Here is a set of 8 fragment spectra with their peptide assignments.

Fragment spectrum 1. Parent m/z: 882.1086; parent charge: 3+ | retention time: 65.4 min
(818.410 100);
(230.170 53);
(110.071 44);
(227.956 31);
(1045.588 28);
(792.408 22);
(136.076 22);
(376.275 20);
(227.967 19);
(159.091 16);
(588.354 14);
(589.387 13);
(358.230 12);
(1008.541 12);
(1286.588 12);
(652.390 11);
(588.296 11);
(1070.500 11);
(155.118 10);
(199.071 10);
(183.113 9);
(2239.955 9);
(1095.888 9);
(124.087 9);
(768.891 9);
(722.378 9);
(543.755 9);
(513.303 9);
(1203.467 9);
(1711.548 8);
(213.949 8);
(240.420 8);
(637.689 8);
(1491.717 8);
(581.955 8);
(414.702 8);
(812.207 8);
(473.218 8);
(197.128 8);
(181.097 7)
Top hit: [TMT6plex]-QFSEAYDTNLHPM[Oxidation]EFVNK[TMT6plex]
Assignment confidence: strong
Identified fragments:
(818.410 100) = ?;
(230.170 53) = intact tag;
(110.071 44) = H immonium;
(227.956 31) = ?;
(1045.588 28) = y7-CH4SO;
(792.408 22) = b5;
(136.076 22) = Y immonium;
(376.275 20) = y1;
(227.967 19) = ?;
(159.091 16) = ?;
(588.354 14) = ?;
(589.387 13) = y3;
(358.230 12) = b1;
(1008.541 12) = ?;
(1286.588 12) = ?;
(652.390 11) = ?;
(588.296 11) = ?;
(1070.500 11) = b7;
(155.118 10) = ?;
(199.071 10) = ?;
(183.113 9) = ?;
(2239.955 9) = ?;
(1095.888 9) = ?;
(124.087 9) = ?;
(768.891 9) = ?;
(722.378 9) = ?;
(543.755 9) = ?;
(513.303 9) = ?;
(1203.467 9) = ?;
(1711.548 8) = ?;
(213.949 8) = ?;
(240.420 8) = ?;
(637.689 8) = ?;
(1491.717 8) = ?;
(581.955 8) = ?;
(414.702 8) = ?;
(812.207 8) = ?;
(473.218 8) = ?;
(197.128 8) = ?;
(181.097 7) = ?

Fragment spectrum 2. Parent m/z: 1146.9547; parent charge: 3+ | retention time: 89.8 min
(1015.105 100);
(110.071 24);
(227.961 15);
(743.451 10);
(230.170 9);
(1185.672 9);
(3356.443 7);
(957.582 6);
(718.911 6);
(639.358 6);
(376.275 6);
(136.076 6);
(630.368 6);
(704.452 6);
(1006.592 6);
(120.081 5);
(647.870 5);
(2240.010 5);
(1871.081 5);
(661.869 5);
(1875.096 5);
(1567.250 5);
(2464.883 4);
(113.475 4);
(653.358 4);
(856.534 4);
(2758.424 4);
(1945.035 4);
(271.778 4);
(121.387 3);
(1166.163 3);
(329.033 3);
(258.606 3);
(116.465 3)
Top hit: [TMT6plex]-SALEILTNNHLIPASSLEVDEC[Carbamidomethyl]VTNIK[TMT6plex]
Assignment confidence: strong
Identified fragments:
(1015.105 100) = ?;
(110.071 24) = H immonium;
(227.961 15) = ?;
(743.451 10) = b5;
(230.170 9) = intact tag;
(1185.672 9) = b9;
(3356.443 7) = ?;
(957.582 6) = b7;
(718.911 6) = ?;
(639.358 6) = ?;
(376.275 6) = y1;
(136.076 6) = ?;
(630.368 6) = b4;
(704.452 6) = y4;
(1006.592 6) = ?;
(120.081 5) = ?;
(647.870 5) = ?;
(2240.010 5) = ?;
(1871.081 5) = ?;
(661.869 5) = b10²⁺;
(1875.096 5) = ?;
(1567.250 5) = ?;
(2464.883 4) = ?;
(113.475 4) = ?;
(653.358 4) = b10-NH3²⁺;
(856.534 4) = b6;
(2758.424 4) = ?;
(1945.035 4) = ?;
(271.778 4) = ?;
(121.387 3) = ?;
(1166.163 3) = ?;
(329.033 3) = ?;
(258.606 3) = ?;
(116.465 3) = ?

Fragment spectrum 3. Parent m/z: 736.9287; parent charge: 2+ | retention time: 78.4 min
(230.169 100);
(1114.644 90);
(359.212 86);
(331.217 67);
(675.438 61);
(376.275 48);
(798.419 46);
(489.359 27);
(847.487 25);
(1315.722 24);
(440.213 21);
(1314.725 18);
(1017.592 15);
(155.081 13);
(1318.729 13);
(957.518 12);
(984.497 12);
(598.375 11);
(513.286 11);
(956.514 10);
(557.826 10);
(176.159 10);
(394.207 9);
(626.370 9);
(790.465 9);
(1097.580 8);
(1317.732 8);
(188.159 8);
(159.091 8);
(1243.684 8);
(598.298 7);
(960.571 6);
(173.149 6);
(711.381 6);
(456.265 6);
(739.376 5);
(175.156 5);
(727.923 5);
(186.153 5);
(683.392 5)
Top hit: [TMT6plex]-EPGLGDWLK[TMT6plex]
Assignment confidence: very strong
Identified fragments:
(230.169 100) = intact tag;
(1114.644 90) = y8;
(359.212 86) = b1;
(331.217 67) = a1;
(675.438 61) = y3;
(376.275 48) = y1;
(798.419 46) = b6;
(489.359 27) = y2;
(847.487 25) = y5;
(1315.722 24) = ?;
(440.213 21) = int. PGLGD;
(1314.725 18) = ?;
(1017.592 15) = y7;
(155.081 13) = int. PG;
(1318.729 13) = ?;
(957.518 12) = ?;
(984.497 12) = b7;
(598.375 11) = a4;
(513.286 11) = b3;
(956.514 10) = ?;
(557.826 10) = y8²⁺;
(176.159 10) = ?;
(394.207 9) = ?;
(626.370 9) = b4;
(790.465 9) = y4;
(1097.580 8) = b8;
(1317.732 8) = ?;
(188.159 8) = ?;
(159.091 8) = W immonium;
(1243.684 8) = ?;
(598.298 7) = ?;
(960.571 6) = y6;
(173.149 6) = ?;
(711.381 6) = ?;
(456.265 6) = b2;
(739.376 5) = ?;
(175.156 5) = ?;
(727.923 5) = precursor-H2O²⁺;
(186.153 5) = ?;
(683.392 5) = b5

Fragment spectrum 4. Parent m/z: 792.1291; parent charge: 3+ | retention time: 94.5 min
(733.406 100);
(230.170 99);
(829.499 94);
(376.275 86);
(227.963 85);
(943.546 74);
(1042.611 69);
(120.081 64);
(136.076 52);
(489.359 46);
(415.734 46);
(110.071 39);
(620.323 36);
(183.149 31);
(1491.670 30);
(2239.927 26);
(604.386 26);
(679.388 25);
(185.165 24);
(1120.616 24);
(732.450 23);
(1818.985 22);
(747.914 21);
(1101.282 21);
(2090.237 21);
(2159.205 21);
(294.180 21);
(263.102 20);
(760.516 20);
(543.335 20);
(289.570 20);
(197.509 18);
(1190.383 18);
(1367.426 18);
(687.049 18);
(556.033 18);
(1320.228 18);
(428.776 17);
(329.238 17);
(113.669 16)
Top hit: [TMT6plex]-FENLPIVLVYQPQDLK[TMT6plex]
Assignment confidence: very strong
Identified fragments:
(733.406 100) = b4;
(230.170 99) = intact tag;
(829.499 94) = y5;
(376.275 86) = y1;
(227.963 85) = ?;
(943.546 74) = b6;
(1042.611 69) = b7;
(120.081 64) = F immonium;
(136.076 52) = Y immonium;
(489.359 46) = y2;
(415.734 46) = ?;
(110.071 39) = ?;
(620.323 36) = b3;
(183.149 31) = ?;
(1491.670 30) = ?;
(2239.927 26) = ?;
(604.386 26) = y3;
(679.388 25) = ?;
(185.165 24) = ?;
(1120.616 24) = y7;
(732.450 23) = y4;
(1818.985 22) = ?;
(747.914 21) = ?;
(1101.282 21) = ?;
(2090.237 21) = ?;
(2159.205 21) = ?;
(294.180 21) = y3-NH3²⁺;
(263.102 20) = ?;
(760.516 20) = ?;
(543.335 20) = ?;
(289.570 20) = ?;
(197.509 18) = ?;
(1190.383 18) = ?;
(1367.426 18) = ?;
(687.049 18) = ?;
(556.033 18) = ?;
(1320.228 18) = ?;
(428.776 17) = ?;
(329.238 17) = ?;
(113.669 16) = ?

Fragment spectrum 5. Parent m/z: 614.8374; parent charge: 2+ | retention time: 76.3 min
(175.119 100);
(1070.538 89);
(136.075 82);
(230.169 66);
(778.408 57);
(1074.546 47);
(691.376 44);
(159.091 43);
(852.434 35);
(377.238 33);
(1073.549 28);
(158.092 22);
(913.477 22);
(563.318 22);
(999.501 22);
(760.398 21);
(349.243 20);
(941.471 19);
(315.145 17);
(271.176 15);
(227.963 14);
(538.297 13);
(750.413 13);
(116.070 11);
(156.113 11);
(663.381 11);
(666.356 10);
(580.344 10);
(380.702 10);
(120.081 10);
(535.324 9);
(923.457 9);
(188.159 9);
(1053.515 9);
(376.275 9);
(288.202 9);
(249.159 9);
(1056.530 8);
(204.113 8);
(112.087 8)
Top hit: [TMT6plex]-FWQSYIR
Assignment confidence: very strong
Identified fragments:
(175.119 100) = y1;
(1070.538 89) = ?;
(136.075 82) = Y immonium;
(230.169 66) = intact tag;
(778.408 57) = b4;
(1074.546 47) = ?;
(691.376 44) = b3;
(159.091 43) = W immonium;
(852.434 35) = y6;
(377.238 33) = b1;
(1073.549 28) = ?;
(158.092 22) = y1-NH3;
(913.477 22) = a5;
(563.318 22) = b2;
(999.501 22) = ?;
(760.398 21) = b4-H2O;
(349.243 20) = a1;
(941.471 19) = b5;
(315.145 17) = int. WQ;
(271.176 15) = y2-NH3;
(227.963 14) = ?;
(538.297 13) = y4;
(750.413 13) = a4;
(116.070 11) = ?;
(156.113 11) = ?;
(663.381 11) = a3;
(666.356 10) = y5;
(580.344 10) = ?;
(380.702 10) = ?;
(120.081 10) = F immonium;
(535.324 9) = a2;
(923.457 9) = b5-H2O;
(188.159 9) = ?;
(1053.515 9) = ?;
(376.275 9) = ?;
(288.202 9) = y2;
(249.159 9) = ?;
(1056.530 8) = ?;
(204.113 8) = ?;
(112.087 8) = R-NH3 immonium

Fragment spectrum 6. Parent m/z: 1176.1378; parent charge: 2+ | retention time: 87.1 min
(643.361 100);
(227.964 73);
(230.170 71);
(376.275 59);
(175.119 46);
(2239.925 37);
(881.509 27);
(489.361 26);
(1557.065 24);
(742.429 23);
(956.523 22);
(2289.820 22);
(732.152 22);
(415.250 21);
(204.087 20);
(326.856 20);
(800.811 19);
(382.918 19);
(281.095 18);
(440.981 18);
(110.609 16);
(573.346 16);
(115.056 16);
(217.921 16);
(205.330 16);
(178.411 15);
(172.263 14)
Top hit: [TMT6plex]-ANLDVVDQASIDNFMIK[TMT6plex]
Assignment confidence: strong
Identified fragments:
(643.361 100) = b4;
(227.964 73) = ?;
(230.170 71) = intact tag;
(376.275 59) = y1;
(175.119 46) = ?;
(2239.925 37) = ?;
(881.509 27) = y5;
(489.361 26) = y2;
(1557.065 24) = ?;
(742.429 23) = b5;
(956.523 22) = b7;
(2289.820 22) = ?;
(732.152 22) = ?;
(415.250 21) = b2;
(204.087 20) = ?;
(326.856 20) = ?;
(800.811 19) = ?;
(382.918 19) = ?;
(281.095 18) = ?;
(440.981 18) = ?;
(110.609 16) = ?;
(573.346 16) = ?;
(115.056 16) = ?;
(217.921 16) = ?;
(205.330 16) = ?;
(178.411 15) = ?;
(172.263 14) = ?

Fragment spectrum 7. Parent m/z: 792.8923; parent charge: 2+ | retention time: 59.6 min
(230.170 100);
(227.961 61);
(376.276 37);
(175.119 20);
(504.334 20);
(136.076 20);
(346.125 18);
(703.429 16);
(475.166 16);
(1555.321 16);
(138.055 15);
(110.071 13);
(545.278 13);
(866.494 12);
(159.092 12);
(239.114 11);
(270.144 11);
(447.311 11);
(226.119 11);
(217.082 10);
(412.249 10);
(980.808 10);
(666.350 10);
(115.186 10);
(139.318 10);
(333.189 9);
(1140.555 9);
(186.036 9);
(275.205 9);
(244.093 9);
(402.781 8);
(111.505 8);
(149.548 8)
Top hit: [Acetyl]-SSEEMLYAQGAK[TMT6plex]
Assignment confidence: very strong
Identified fragments:
(230.170 100) = intact tag;
(227.961 61) = ?;
(376.276 37) = y1;
(175.119 20) = ?;
(504.334 20) = y3;
(136.076 20) = Y immonium;
(346.125 18) = b3;
(703.429 16) = y5;
(475.166 16) = b4;
(1555.321 16) = ?;
(138.055 15) = ?;
(110.071 13) = ?;
(545.278 13) = ?;
(866.494 12) = y6;
(159.092 12) = ?;
(239.114 11) = ?;
(270.144 11) = ?;
(447.311 11) = y2;
(226.119 11) = ?;
(217.082 10) = b2;
(412.249 10) = ?;
(980.808 10) = ?;
(666.350 10) = ?;
(115.186 10) = ?;
(139.318 10) = ?;
(333.189 9) = ?;
(1140.555 9) = ?;
(186.036 9) = ?;
(275.205 9) = ?;
(244.093 9) = ?;
(402.781 8) = ?;
(111.505 8) = ?;
(149.548 8) = ?

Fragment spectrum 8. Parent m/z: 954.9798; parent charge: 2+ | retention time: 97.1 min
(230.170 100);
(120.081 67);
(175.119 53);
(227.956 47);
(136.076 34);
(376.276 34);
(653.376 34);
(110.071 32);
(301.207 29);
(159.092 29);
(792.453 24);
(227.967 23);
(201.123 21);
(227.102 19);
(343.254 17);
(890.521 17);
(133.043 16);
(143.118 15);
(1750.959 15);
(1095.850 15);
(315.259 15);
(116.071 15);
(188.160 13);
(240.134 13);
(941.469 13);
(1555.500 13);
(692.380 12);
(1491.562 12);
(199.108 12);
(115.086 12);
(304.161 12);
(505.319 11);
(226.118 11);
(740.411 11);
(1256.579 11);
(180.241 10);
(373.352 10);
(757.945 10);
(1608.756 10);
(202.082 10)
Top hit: [TMT6plex]-AFGC[Carbamidomethyl]YLAEDFFIAR
Assignment confidence: strong
Identified fragments:
(230.170 100) = intact tag;
(120.081 67) = F immonium;
(175.119 53) = y1;
(227.956 47) = ?;
(136.076 34) = Y immonium;
(376.276 34) = ?;
(653.376 34) = y5;
(110.071 32) = ?;
(301.207 29) = b1;
(159.092 29) = ?;
(792.453 24) = ?;
(227.967 23) = ?;
(201.123 21) = ?;
(227.102 19) = ?;
(343.254 17) = ?;
(890.521 17) = ?;
(133.043 16) = C(cam) immonium;
(143.118 15) = ?;
(1750.959 15) = ?;
(1095.850 15) = ?;
(315.259 15) = ?;
(116.071 15) = ?;
(188.160 13) = ?;
(240.134 13) = ?;
(941.469 13) = b6;
(1555.500 13) = ?;
(692.380 12) = ?;
(1491.562 12) = ?;
(199.108 12) = ?;
(115.086 12) = ?;
(304.161 12) = ?;
(505.319 11) = ?;
(226.118 11) = ?;
(740.411 11) = ?;
(1256.579 11) = b9;
(180.241 10) = ?;
(373.352 10) = ?;
(757.945 10) = ?;
(1608.756 10) = y13;
(202.082 10) = ?

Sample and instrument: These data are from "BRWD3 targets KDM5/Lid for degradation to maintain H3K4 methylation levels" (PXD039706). Sample: Drosophila melanogaster. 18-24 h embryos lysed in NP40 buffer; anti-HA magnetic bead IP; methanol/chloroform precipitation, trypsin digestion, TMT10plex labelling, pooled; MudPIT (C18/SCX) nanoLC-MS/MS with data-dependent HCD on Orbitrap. Recorded for this sample: material: embryos; time: 18-24 h after egg laying; extract: anti-HA immunoprecipitation; mixed conditions: BRWD3-HA IP and Oregon-R control IP, 3 replicates each. Digested with trypsin. Instrument: Orbitrap Fusion, HCD.